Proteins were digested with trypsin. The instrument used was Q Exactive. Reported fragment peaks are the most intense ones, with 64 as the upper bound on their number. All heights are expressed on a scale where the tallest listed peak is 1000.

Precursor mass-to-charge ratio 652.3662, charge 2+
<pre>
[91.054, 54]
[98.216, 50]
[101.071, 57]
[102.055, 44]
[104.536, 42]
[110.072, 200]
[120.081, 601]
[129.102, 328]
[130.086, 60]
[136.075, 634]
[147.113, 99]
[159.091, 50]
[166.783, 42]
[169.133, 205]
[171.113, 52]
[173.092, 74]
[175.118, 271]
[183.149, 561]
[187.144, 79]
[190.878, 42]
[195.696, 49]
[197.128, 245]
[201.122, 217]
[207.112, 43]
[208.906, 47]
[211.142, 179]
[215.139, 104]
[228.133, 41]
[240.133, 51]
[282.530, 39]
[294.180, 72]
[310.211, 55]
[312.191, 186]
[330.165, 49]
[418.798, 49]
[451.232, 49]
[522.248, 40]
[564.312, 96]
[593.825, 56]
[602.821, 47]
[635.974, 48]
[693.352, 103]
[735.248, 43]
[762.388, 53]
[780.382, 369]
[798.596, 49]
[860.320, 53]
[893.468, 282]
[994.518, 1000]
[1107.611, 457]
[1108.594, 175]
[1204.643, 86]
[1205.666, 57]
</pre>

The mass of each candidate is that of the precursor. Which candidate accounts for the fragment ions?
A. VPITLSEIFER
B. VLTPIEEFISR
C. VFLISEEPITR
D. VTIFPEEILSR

A (VPITLSEIFER).

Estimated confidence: 99%
Interpreted peaks: y1+ = 175.12; y3+ = 451.23; y4+ = 564.31; y5+ = 693.35; y6+ = 780.38; y7+ = 893.47; y8+ = 994.52; y9+ = 1107.61; y10+ = 1204.64; y10++ = 602.82; b2+ = 197.13; b3+ = 310.21; y10-H2O++ = 593.83; a2+ = 169.13; int PI-CO = 183.15; int IT-CO = 187.14; int LS = 201.12; int PI = 211.14; int IT = 215.14; int PIT-H2O = 294.18; int PIT = 312.19; int LSE = 330.17; imm. E = 102.06; imm. F = 120.08